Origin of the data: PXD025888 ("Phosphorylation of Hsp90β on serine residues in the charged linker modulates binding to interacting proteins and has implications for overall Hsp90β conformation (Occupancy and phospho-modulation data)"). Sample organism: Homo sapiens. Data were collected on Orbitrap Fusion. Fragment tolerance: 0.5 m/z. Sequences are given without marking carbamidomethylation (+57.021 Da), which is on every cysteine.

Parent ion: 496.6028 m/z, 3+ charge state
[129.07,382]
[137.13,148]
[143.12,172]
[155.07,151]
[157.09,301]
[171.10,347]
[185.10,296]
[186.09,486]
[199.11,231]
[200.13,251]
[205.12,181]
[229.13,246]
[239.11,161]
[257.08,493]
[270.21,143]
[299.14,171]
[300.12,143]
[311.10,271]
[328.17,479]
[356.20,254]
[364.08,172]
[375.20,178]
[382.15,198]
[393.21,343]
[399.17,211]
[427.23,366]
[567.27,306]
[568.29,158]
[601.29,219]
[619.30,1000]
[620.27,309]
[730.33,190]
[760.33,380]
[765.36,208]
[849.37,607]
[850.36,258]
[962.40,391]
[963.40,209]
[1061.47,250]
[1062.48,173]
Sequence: AGGAAVVITEPEHTK(+8) (secure)
Modifications: a heavy SILAC label on K15 | Explained intensity: 66% | Protein match: Protein RCC2 (RCC2, Q9P258) | Residues: 78-92 | Taxon: Homo sapiens | Precursor neutral mass: 1486.787 Da | Residues whose order the peaks leave open: A1-G2, T9-E10, P11-E12, H13-T14
Fragment matches: 129.07 (b2) | 137.13 (y1-H2O) | 155.07 (y1) | 186.09 (b3) | 229.13 (a4) | 239.11 (b4-H2O or y2-NH3) | 257.08 (b4) | 311.10 (b8-H2O 2+ or b5-NH3) | 328.17 (b5) | 375.20 (y3-H2O) | 393.21 (y3) | 399.17 (a6) | 427.23 (b6) | 601.29 (y5-H2O) | 619.30 (y5) | 620.27 (y5 M+1) | 730.33 (y6-H2O) | 849.37 (y7) | 850.36 (y7 M+1) | 962.40 (y8) | 963.40 (y8 M+1) | 1061.47 (y9) | 1062.48 (y9 M+1)